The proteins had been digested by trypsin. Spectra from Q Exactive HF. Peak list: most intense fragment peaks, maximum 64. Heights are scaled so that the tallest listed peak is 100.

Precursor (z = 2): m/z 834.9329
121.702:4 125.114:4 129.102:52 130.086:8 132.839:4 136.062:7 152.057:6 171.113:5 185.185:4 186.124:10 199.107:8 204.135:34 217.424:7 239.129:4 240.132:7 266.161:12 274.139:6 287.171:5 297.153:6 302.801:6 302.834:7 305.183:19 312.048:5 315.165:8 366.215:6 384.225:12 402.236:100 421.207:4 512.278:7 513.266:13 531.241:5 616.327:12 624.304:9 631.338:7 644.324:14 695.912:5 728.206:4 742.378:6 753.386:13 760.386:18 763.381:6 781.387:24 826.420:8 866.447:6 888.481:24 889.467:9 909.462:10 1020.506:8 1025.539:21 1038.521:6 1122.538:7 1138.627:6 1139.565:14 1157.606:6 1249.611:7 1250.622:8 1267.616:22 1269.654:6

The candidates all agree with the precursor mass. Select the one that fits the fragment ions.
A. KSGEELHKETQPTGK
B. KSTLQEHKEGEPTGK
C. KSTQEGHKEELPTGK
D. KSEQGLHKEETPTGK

Best fit: A

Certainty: 0.99
Peak labels:
129.102 y1-H2O
130.086 y1-NH3
186.124 y2-H2O
199.107 b2-NH3
204.135 y2
266.161 HK internal
287.171 y3-H2O
305.183 y3
384.225 y4-H2O
402.236 y4
512.278 y5-H2O
513.266 y9(2+)
531.241 b5
616.327 a6
631.338 y6
644.324 b6
742.378 y7-H2O
753.386 a7
760.386 y7
763.381 b7-H2O
781.387 b7
826.420 precursor-NH3(2+)
888.481 y8
1020.506 b9-H2O
1025.539 y9
1038.521 b9
1122.538 b10-NH3
1138.627 y10
1139.565 b10
1249.611 b11-H2O
1250.622 b11-NH3
1267.616 b11